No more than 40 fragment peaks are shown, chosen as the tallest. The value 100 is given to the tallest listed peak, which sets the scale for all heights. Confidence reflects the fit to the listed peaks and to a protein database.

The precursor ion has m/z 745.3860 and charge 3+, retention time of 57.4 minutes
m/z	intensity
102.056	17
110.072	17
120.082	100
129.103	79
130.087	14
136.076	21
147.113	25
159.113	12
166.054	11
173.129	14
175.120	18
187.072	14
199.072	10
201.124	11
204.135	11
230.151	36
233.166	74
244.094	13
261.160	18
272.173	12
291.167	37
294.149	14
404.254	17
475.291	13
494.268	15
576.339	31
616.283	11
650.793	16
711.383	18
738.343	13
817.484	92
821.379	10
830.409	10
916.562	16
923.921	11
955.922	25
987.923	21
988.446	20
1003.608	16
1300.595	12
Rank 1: TKPQDM(+15.99)ISAGGESVAGITAISGK
Est. probability: 0.98
PTMs: oxidation on M6; Formula: C93H160N26O35S; Monoisotopic mass: 2233.1260 Da; Matched intensity: 47%; Bonds covered: 11 of 22; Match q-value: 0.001; From protein: Calpastatin (CAST, P20810); Position in protein: 101-123; Taxon: Homo sapiens
Fragment annotation:
147.11,y1
204.14,y2
291.17,y3
404.25,y4
475.29,y5
576.34,y6
817.48,y9
916.56,y10
230.15,b2
830.41,b7
616.28,b12^2
129.10,y1-18
130.09,y1-17
1300.60,b13-18
650.79,b13-18^2
244.09,int(GGE)
102.06,immonium E

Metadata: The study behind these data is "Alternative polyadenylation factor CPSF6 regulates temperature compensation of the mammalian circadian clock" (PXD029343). Organism(s): Homo sapiens. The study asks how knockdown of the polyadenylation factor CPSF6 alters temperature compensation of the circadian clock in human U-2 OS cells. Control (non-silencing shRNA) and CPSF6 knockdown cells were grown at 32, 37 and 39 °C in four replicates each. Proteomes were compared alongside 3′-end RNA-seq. The sample: strain: U-2 OS; material: cells. Digested with trypsin. How were the spectra acquired? On Q Exactive HF, using HCD.